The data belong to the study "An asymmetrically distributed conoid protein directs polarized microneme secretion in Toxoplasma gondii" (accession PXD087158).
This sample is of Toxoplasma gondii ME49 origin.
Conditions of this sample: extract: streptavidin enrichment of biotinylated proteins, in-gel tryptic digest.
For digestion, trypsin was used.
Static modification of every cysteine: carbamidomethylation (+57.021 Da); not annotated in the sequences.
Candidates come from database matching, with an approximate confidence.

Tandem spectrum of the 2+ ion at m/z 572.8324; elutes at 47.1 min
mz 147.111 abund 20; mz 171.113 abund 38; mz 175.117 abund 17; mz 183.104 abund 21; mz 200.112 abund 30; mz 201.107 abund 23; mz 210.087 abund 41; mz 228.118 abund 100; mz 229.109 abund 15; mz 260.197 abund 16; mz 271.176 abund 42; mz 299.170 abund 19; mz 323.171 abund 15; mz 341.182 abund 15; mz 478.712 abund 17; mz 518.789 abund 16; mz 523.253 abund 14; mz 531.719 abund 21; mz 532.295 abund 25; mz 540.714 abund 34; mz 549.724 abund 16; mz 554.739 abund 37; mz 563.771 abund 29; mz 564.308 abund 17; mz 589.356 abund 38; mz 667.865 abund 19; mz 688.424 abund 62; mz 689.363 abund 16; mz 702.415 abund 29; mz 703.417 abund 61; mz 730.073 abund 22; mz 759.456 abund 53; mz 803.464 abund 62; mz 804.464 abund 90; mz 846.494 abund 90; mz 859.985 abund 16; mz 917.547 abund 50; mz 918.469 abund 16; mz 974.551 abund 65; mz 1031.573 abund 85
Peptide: LGGASAVSELIK
Certainty: high, 99%
Other candidates: none in contention
Modified residues: none; Chemical formula: C50H89N13O17; Calculated monoisotopic mass: 1143.6499 Da; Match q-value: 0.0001; Taxon: Toxoplasma gondii; Order taken from the database: G3-A4, S8-L10
Matched peaks: 846.494 -> y8 | 1031.573 -> y11 | 974.551 -> y10 | 688.424 -> y6 | 759.456 -> y7 | 271.176 -> a4 | 171.113 -> b2 | 589.356 -> y5 | 147.111 -> y1 | 299.170 -> b4 | 260.197 -> y2